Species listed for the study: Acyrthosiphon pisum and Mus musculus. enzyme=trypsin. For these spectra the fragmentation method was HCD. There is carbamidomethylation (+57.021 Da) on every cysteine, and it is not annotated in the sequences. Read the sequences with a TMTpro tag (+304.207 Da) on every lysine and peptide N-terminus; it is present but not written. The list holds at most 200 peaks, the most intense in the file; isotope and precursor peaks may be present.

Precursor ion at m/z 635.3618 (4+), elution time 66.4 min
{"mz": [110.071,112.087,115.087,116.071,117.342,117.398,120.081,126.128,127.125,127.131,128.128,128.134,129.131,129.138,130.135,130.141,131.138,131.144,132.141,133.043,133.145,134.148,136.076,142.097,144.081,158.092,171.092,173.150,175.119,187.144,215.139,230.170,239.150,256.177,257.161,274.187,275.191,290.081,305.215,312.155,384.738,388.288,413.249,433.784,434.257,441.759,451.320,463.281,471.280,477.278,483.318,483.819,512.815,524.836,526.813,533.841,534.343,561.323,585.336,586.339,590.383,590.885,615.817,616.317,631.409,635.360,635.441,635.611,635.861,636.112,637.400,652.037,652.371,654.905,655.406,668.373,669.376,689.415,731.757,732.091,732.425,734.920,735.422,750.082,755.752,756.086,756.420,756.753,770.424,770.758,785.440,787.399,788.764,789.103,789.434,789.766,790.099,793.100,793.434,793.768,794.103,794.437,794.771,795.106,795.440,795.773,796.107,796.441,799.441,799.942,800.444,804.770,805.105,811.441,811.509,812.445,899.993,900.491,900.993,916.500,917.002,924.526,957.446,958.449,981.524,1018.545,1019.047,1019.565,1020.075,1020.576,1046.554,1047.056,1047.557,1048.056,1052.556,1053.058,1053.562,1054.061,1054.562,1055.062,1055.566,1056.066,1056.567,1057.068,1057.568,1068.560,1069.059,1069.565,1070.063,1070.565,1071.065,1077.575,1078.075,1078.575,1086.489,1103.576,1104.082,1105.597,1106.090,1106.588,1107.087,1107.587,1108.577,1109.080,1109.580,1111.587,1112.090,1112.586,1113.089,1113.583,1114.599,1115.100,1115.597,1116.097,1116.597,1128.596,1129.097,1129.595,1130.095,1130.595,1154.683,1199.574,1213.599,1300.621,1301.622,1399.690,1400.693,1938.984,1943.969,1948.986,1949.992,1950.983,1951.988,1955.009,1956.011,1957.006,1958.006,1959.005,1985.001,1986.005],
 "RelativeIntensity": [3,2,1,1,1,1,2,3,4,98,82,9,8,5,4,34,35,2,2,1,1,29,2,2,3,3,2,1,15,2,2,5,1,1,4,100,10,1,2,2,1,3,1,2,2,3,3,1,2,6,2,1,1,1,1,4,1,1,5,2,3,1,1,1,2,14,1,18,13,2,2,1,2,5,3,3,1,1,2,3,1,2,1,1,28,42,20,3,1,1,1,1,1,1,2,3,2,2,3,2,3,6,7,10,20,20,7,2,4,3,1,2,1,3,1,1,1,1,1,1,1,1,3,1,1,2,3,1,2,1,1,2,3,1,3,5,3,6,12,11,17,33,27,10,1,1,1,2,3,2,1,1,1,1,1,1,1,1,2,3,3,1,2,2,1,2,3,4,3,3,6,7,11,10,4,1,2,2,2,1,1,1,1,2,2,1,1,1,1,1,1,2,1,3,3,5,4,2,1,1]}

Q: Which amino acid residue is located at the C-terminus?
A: That is arginine (R).

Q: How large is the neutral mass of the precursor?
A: The neutral mass is 2537.418 Da, from (m/z − 1.00728) × 4.

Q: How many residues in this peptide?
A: It contains 16 residues.

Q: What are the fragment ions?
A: 112.09 (imm R-17); 126.13 (reporter ion); 127.13 (reporter ion); 127.13 (reporter ion); 128.13 (reporter ion); 128.13 (reporter ion); 129.13 (reporter ion); 129.14 (reporter ion); 130.14 (reporter ion); 130.14 (reporter ion); 131.14 (reporter ion); 131.14 (reporter ion); 132.14 (reporter ion); 133.04 (imm C(cam)); 133.15 (reporter ion); 134.15 (reporter ion); 158.09 (y1-17); 175.12 (y1); 187.14 (int TL-28); 215.14 (int TL); 256.18 (y2-18); 257.16 (y2-17); 274.19 (y2); 275.19 (y2 isotope); 290.08 (int EC); 305.22 (tag ion); 312.16 (int PVD); 433.78 (b2^2+); 434.26 (b1); 471.28 (y8^2+); 483.32 (b3^2+); 483.82 (b3^2+ isotope); 524.84 (b4-18^2+); 533.84 (b4^2+); 534.34 (b4^2+ isotope); 585.34 (y5); 586.34 (y5 isotope); 590.38 (b5^2+); 590.89 (b5^2+ isotope); 615.82 (y10^2+); 616.32 (y10^2+ isotope); 635.36 (parent^4+); 635.61 (parent^4+ isotope); 635.86 (parent^4+ 2nd isotope); 636.11 (parent^4+ 3rd isotope); 652.04 (b11^3+); 652.37 (b11^3+ isotope); 654.91 (b6^2+); 655.41 (b6^2+ isotope); 734.92 (b7^2+); 735.42 (b7^2+ isotope); 755.75 (b14^3+); 756.09 (b14^3+ isotope); 756.42 (b14^3+ 2nd isotope); 756.75 (b14^3+ 3rd isotope); 787.40 (y13^2+); 799.44 (b8^2+); 799.94 (b8^2+ isotope); 800.44 (b8^2+ 2nd isotope); 811.44 (y7-17); 812.45 (y7-17 isotope); 924.53 (y8-17); 1213.60 (y10-17)

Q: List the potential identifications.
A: EKVTLECELSRPVDVR, probability 99%

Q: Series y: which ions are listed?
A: y1, y2, y5, y8, y10 and y13.

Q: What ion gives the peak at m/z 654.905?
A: m/z 654.905 is b6^2+: the first 6 residues (EKVTLE), charge 2+.